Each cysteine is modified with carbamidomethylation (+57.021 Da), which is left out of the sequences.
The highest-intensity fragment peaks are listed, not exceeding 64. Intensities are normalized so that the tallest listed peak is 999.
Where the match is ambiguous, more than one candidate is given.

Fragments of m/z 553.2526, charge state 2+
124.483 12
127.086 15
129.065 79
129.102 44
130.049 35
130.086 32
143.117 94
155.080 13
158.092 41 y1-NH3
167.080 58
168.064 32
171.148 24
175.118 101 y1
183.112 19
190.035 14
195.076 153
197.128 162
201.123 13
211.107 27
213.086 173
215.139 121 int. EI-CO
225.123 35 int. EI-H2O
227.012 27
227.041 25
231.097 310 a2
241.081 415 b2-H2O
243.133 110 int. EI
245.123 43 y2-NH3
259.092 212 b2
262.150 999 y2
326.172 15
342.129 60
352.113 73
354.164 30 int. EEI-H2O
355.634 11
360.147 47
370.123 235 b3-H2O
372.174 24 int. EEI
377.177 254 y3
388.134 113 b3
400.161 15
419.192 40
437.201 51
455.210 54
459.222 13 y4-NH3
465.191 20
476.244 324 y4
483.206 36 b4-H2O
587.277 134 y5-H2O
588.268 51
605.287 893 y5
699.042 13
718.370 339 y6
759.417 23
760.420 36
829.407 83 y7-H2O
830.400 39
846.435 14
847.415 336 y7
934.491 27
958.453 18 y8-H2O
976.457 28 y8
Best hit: EEEIEVDSR
Reliability: near certain
Next best: none close
Modifications: none
Chemical formula: C44H72N12O21
Monoisotopic mass: 1104.4935 Da
Error: -2.6 ppm
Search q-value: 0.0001
From protein: Nucleolar and coiled-body phosphoprotein 1 (NOLC1, Q14978)
Position in protein: 630-638
Species: Homo sapiens
Precursor neutral mass: 1104.491 Da
Order not shown by the fragments: none

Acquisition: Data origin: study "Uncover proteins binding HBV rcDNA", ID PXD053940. Taxonomy: Homo sapiens. Sample conditions: strain: HepG2-NTCP-K7; material: cell extract; time: 5 min; extract: streptavidin bead pull-down, urea elution. The proteins underwent trypsin digestion. Instrument: Orbitrap Exploris 480; fragmentation: HCD.